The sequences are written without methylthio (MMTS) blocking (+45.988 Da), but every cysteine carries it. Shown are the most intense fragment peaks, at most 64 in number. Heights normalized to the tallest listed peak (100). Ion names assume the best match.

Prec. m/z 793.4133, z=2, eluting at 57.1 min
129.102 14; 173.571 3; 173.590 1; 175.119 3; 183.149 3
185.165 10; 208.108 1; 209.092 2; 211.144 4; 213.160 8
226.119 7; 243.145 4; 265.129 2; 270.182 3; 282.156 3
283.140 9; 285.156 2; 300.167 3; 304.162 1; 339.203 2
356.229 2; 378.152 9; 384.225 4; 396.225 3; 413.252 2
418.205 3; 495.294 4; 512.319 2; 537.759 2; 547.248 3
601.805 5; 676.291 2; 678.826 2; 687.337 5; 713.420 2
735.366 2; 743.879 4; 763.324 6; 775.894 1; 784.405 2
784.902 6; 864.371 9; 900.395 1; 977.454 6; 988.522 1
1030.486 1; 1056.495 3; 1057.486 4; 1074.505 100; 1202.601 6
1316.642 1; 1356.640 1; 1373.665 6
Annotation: 175.12 = y1, 304.16 = y2, 418.21 = y3, 547.25 = y4, 676.29 = y5, 763.32 = y6, 864.37 = y7, 977.45 = y8, 1074.51 = y9, 537.76 = y9^2, 1202.60 = y10, 601.81 = y10^2, 1316.64 = y11, 1373.67 = y12, 687.34 = y12^2, 743.88 = y13^2, 213.16 = b2, 270.18 = b3, 384.23 = b4, 512.32 = b5, 1056.50 = y9-H2O, 1057.49 = y9-NH3, 1356.64 = y12-NH3, 678.83 = y12-NH3^2, 735.37 = y13-NH3^2, 495.29 = b5-NH3, 185.17 = a2, 356.23 = a4, 784.41 = parent-H2O^2, 784.90 = parent-NH3^2, 183.15 = internal PL-CO, 211.14 = internal PL, 243.15 = internal NK, 285.16 = internal LGN, 300.17 = internal GNK, 413.25 = internal LGNK
Interpretation: VLGNKPLTSEENER 99%
Mods: none
Chemical formula: C66H112N20O25
Calculated monoisotopic mass: 1584.8107 Da
Error: +0.8 ppm
Share of listed intensity explained: 79%
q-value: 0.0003
Taxon: Mus musculus
Observed mass: 1584.812 Da
Peptide ends: one end was not made by the enzyme
Order not shown by the fragments: none

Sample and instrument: Source species: Mus musculus. Experimental condition: material: lacrimal gland; strain: NOR/LtJ (NOD-derived); health: Sjögren's disease model (dry eye); time: 38 weeks of age; extract: urea lysate, S-Trap tryptic digest. The protein sample was treated with trypsin for digestion. Mass spectrometer Orbitrap Fusion ETD, fragmentation HCD.